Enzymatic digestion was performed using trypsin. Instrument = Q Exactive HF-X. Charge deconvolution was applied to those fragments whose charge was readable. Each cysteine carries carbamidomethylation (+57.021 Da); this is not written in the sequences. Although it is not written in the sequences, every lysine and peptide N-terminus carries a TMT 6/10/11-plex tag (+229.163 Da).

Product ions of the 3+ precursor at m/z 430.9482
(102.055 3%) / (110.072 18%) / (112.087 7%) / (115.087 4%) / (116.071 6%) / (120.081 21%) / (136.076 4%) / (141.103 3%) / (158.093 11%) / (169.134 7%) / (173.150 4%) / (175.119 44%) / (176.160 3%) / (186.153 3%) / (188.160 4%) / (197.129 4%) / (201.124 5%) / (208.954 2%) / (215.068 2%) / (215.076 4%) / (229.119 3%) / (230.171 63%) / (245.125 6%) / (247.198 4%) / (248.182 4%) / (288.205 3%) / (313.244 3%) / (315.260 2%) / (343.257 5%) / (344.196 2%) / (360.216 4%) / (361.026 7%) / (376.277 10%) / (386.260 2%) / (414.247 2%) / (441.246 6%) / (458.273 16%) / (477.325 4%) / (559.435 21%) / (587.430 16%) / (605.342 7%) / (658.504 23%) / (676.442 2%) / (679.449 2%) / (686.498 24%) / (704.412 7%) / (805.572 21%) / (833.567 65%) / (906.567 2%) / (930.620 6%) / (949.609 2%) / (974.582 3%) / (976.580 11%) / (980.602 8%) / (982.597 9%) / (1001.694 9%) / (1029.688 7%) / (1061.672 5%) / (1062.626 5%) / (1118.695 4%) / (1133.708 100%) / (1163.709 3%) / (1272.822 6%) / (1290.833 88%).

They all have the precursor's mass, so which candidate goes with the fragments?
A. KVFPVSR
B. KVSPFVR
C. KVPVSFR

Candidate A.

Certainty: very strong
Annotated peaks: Imm-R-NH3 112.087; Imm-F 120.081; y1-NH3 158.093; y1 175.119; intact tag 230.171; y2-NH3 245.125; y3-NH3 344.196; y4-NH3 441.246; y4 458.273; a1 559.435; b1 587.430; y5 605.342; a2 658.504; b2 686.498; y6 704.412; a3 805.572; b3 833.567; b4 930.620; a5 1001.694; b5 1029.688; p 1290.833